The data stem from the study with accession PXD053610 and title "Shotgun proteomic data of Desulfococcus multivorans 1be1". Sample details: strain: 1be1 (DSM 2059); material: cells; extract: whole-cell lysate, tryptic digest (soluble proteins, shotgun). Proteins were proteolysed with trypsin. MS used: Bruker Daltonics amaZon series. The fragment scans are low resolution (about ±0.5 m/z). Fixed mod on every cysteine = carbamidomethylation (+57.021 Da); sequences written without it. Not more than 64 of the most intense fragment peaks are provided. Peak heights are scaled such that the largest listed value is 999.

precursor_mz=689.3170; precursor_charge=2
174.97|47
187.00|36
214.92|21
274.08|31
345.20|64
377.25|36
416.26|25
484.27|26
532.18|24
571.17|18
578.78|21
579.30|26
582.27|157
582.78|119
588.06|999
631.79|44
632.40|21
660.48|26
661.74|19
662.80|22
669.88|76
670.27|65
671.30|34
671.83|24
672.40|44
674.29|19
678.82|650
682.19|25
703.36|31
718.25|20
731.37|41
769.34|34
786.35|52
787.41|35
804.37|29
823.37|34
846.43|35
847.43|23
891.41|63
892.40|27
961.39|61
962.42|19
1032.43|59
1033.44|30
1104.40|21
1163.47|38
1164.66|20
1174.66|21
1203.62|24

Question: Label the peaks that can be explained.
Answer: 174.97: y1 +R; 274.08: y2 +V; 345.20: y3 +A; 416.26: y4 +A; 731.37: y7 +ADE; 846.43: y8 +D; 961.39: y9 +D; 1032.43: y10 +A; 1163.47: y11 +M; 582.27: y11^2; 532.18: b5; 718.25: b7 +DA; 1104.40: b11; 1203.62: b12 +V; 847.43: y8 isotope; 1164.66: y11 isotope

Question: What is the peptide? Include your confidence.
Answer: TLMADDADEAAVR
Reliability: near certain